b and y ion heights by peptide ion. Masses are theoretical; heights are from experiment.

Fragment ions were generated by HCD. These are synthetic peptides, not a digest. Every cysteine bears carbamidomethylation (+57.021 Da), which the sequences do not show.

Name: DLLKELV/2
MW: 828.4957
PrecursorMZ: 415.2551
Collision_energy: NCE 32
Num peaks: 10
118.086 98 y1
229.118 78 b2
231.170 12 y2
342.202 30 b3
360.213 9 y3
470.297 19 b4
488.308 72 y4
599.340 68 b5
601.392 100 y5
712.424 27 b6

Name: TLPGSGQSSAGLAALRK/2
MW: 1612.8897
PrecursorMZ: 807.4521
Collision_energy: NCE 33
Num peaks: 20
215.139 3 b2
303.214 1 y2
416.298 2 y3
487.335 3 y4
558.372 5 y5
579.833 2 y12++
623.349 3 y13++
651.860 4 y14++
671.456 1 y6
700.386 100 y15++
728.478 9 y7
756.928 3 y16++
799.515 6 y8
886.547 10 y9
973.579 17 y10
1101.637 4 y11
1158.659 7 y12
1245.691 4 y13
1302.712 8 y14
1399.765 16 y15

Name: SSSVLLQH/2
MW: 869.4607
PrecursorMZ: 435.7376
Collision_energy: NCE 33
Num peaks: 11
156.077 100 y1
175.071 23 b2
255.655 2 y4++
262.103 4 b3
284.135 19 y2
361.172 2 b4
397.219 26 y3
510.303 43 y4
609.372 9 y5
696.404 13 y6
783.436 2 y7